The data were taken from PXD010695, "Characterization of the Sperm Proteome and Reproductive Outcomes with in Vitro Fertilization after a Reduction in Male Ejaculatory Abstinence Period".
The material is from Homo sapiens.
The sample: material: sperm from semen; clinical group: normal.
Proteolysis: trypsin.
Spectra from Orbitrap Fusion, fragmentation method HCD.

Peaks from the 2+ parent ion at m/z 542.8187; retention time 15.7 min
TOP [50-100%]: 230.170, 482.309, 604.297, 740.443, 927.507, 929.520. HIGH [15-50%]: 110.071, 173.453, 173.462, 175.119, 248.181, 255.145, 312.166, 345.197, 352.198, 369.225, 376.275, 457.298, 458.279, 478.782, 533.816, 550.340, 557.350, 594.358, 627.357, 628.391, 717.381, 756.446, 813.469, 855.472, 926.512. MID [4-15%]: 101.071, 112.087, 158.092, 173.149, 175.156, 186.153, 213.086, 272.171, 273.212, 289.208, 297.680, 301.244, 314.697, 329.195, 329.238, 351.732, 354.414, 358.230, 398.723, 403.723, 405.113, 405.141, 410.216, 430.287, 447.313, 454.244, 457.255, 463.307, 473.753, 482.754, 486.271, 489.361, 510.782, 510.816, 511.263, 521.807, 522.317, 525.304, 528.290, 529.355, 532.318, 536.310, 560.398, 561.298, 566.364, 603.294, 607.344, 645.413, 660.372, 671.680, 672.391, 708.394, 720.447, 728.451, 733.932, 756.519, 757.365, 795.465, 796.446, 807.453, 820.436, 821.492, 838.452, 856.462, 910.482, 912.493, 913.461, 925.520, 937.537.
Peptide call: [+229.1629]-DLVAQGPR 99%
Molecular formula: C44[13C]4H82N13[15N]O14
Calculated mass: 1083.6239 Da
Explained intensity: 32%
Bond coverage: 7 of 7
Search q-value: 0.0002
Residues the ladder does not order: none
Peak labels: 175.119 is y1, 272.171 is y2, 329.195 is y3, 457.255 is y4, 528.290 is y5, 627.357 is y6, 740.443 is y7, 345.197 is b1, 458.279 is b2, 557.350 is b3, 628.391 is b4, 756.446 is b5, 813.469 is b6, 158.092 is y1-NH3, 255.145 is y2-NH3, 312.166 is y3-NH3, 511.263 is y5-NH3, 795.465 is b6-H2O, 796.446 is b6-NH3, 430.287 is a2, 529.355 is a3, 728.451 is a5, 533.816 is prec-H2O²⁺, 101.071 is immonium Q, 112.087 is immonium R-NH3, 230.170 is cleaved tag